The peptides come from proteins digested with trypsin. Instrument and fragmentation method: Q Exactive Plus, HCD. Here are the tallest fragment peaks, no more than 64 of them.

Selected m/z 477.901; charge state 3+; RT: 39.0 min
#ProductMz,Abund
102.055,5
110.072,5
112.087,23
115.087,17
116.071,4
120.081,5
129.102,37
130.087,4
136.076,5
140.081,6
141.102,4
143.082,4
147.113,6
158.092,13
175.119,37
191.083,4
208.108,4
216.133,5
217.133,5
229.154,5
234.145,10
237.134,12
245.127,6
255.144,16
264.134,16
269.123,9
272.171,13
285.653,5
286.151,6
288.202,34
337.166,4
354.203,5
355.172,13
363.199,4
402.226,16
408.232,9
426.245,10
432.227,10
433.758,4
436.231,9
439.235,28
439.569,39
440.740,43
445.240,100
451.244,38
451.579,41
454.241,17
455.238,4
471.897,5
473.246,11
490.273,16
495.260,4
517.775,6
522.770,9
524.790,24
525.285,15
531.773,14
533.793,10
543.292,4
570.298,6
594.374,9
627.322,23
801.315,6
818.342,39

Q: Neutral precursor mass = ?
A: 1430.681 Da, obtained as 3 × (m/z − 1.00728).

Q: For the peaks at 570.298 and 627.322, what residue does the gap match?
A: A residue mass of 57.021, that of glycine (G), matches the observed gap of 57.024.

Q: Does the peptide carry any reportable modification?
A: Yes, it carries phosphorylation on S3.

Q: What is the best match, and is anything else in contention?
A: ERS[Phospho]VPRGPSNPR
ID confidence: near certain

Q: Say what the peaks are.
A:
precursor-98^3 445.240
y8^2 440.740
y1 175.119
y10-98^2 524.790
R-17 immonium 112.087
y6 627.322
b4-98 454.241
y9^2 490.273
y2-17 255.144
b10-98^2 531.773
y2 272.171
y1-17 158.092
b3-98 355.172
y4 473.246
y8-17^2 432.227
internal PRGP 408.232
b2-17 269.123
y5 570.298
b2 286.151
a1 102.055
precursor-18^3 471.897
b6-98^2 354.203
y5^2 285.653
y4-18 455.238